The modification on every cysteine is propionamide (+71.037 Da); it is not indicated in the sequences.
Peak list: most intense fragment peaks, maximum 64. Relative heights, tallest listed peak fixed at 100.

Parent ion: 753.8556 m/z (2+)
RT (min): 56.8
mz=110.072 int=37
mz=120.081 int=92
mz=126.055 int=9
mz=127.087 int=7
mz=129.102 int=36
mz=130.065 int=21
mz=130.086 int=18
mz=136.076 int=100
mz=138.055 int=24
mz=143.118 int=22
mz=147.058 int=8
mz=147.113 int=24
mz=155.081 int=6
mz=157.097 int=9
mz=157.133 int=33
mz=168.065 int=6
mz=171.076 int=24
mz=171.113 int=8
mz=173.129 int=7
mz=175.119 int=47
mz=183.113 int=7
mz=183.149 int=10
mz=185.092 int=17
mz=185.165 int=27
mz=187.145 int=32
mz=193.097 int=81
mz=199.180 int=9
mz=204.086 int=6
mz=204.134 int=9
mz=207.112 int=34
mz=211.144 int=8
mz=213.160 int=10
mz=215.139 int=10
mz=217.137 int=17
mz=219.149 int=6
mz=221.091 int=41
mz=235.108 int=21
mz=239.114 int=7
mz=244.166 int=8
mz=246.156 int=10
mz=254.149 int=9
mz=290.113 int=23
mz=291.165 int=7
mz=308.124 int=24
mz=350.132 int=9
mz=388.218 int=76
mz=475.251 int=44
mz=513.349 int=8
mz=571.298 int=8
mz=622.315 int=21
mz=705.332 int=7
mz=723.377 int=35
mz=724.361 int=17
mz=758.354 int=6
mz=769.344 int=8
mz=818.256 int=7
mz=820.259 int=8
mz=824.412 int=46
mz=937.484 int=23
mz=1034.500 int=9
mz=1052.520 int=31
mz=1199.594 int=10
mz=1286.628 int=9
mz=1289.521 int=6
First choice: GYSFS(fo)LTTFSPSGK
ID confidence: 90%
Modifications: formylation on S5; Formula: C69H99N15O23; Precursor error: -4.8 ppm; Intensity explained: 63%; Source protein: Proteasome subunit alpha type-2 (PSMA2, P25787); Protein positions: 5-18; Order not shown by the fragments: G1-Y2
Assignments:
  120.081 imm(F)
  129.102 y1-H2O
  130.086 y1-NH3
  136.076 imm(Y)
  147.113 y1
  157.097 internal-SP-CO
  185.092 internal-SP
  187.145 internal-LT-CO
  193.097 a2
  204.134 y2
  207.112 internal-SF-CO
  215.139 internal-LT
  221.091 b2
  235.108 internal-SF
  290.113 b3-H2O
  291.165 y3
  308.124 b3
  350.132 internal-SFS(fo)
  388.218 y4
  475.251 y5
  622.315 y6
  824.412 y8
  937.484 y9
  1034.500 y10-H2O
  1052.520 y10
  1199.594 y11
  1286.628 y12

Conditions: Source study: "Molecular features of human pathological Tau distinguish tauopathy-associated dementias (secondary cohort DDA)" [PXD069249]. Species of origin: Homo sapiens. Experimental condition: material: brain tissue, Brodmann area 39; extract: sarkosyl-insoluble fraction; clinical group: progressive supranuclear palsy. The digest was prepared with trypsin. Instrument and fragmentation method: Q Exactive HF, HCD.